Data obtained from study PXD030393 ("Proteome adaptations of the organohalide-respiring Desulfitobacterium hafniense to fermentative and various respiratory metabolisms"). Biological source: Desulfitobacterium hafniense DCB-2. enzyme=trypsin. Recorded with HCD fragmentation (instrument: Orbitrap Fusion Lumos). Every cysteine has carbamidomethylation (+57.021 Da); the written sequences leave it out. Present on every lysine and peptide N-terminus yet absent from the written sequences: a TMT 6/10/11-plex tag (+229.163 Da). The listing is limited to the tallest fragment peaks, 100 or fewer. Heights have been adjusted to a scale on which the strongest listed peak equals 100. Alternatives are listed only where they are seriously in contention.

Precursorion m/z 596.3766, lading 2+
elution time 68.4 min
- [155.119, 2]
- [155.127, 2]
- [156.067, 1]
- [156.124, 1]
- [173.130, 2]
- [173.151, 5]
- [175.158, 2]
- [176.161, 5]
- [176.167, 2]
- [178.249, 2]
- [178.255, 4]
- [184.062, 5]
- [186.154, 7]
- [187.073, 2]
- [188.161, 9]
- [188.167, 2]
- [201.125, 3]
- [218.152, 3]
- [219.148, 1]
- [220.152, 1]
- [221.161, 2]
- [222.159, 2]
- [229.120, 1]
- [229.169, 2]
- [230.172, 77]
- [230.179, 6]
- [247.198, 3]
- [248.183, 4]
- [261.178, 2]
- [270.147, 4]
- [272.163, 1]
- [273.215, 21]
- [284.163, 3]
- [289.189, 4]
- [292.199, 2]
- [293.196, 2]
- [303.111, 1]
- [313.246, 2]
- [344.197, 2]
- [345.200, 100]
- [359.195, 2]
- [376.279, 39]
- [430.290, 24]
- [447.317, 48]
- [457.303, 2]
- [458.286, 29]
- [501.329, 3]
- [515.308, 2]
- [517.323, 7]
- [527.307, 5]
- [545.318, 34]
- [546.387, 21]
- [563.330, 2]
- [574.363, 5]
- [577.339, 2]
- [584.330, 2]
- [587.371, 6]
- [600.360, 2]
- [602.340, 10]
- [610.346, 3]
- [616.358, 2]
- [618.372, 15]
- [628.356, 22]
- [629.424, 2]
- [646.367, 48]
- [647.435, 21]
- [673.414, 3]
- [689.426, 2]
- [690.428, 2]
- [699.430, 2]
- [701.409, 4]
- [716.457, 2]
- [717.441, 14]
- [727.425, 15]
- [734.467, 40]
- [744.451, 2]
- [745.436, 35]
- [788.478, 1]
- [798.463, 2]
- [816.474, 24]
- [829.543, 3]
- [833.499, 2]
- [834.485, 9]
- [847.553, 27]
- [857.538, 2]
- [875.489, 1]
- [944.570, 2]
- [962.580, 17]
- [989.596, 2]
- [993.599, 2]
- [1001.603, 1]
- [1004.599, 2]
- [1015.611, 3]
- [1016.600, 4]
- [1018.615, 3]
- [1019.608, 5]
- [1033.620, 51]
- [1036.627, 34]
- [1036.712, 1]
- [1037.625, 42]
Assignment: DISTVAK (prob. 99%)
Molecular formula: C47[13C]8H96N10[15N]2O16
Theoretical neutral mass: 1190.7276 Da
Mass error: +9.2 ppm
Intensity explained: 66%
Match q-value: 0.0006
Species: Desulfitobacterium hafniense
Neutral mass: 1190.739 Da
Fragment assignments: [(376.279, "y1"), (447.317, "y2"), (546.387, "y3"), (647.435, "y4"), (734.467, "y5"), (847.553, "y6"), (345.200, "b1"), (458.286, "b2"), (545.318, "b3"), (646.367, "b4"), (745.436, "b5"), (816.474, "b6"), (629.424, "y4-H2O"), (716.457, "y5-H2O"), (717.441, "y5-NH3"), (829.543, "y6-H2O"), (527.307, "b3-H2O"), (628.356, "b4-H2O"), (727.425, "b5-H2O"), (798.463, "b6-H2O"), (430.290, "a2"), (517.323, "a3"), (618.372, "a4"), (788.478, "a6"), (587.371, "precursor-H2O++"), (173.130, "int. IS-CO"), (201.125, "int. IS"), (272.163, "int. TVA"), (359.195, "int. STVA"), (230.172, "intact tag")]